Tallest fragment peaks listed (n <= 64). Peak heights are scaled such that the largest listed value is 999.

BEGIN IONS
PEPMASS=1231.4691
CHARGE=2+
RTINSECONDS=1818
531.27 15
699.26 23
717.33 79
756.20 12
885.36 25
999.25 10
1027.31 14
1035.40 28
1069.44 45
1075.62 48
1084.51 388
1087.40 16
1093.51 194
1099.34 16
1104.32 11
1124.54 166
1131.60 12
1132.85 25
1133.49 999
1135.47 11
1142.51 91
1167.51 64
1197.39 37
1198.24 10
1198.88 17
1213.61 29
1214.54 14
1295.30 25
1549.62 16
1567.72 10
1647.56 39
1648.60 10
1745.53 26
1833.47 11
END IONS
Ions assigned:
y4 531.27
y6-H2O 699.26
y6 717.33
b5 885.36
b6-NH3 1035.40
b7-H3PO4 1069.44
b7 1167.51
y10-H3PO4 1197.39
y10-H3PO4 isotope 1198.24
y10 1295.30
b11-H3PO4 1647.56
b11-H3PO4 isotope 1648.60
b11 1745.53
What it could be:
#1 [TMT6plex]-RQEIES[Phospho]DS[Phospho]ES[Phospho]DGELQDR: fairly high
Modifications: a TMT 6/10/11-plex tag on the N-terminus, phosphorylation on S6, phosphorylation on S8 and phosphorylation on S10
Elemental formula: C85[13C]4H148N26[15N]O48P3
Calculated monoisotopic mass: 2460.9287 Da
Mass error: -2.1 ppm
Protein's organism: Homo sapiens
Measured neutral mass: 2460.924 Da
Order not fixed by the main ion series: R1-E5, S6-D7, S8-D11, G12-E13, L14-R17

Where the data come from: Sample source (organism): Homo sapiens. The sample: strain: HEK293T; material: cells; extract: phosphopeptide enrichment (Fe-NTA); fraction: 1. Digested with trypsin. Run on Orbitrap Fusion Lumos, fragmented with CID. The fragment scans are low resolution (about ±0.5 m/z).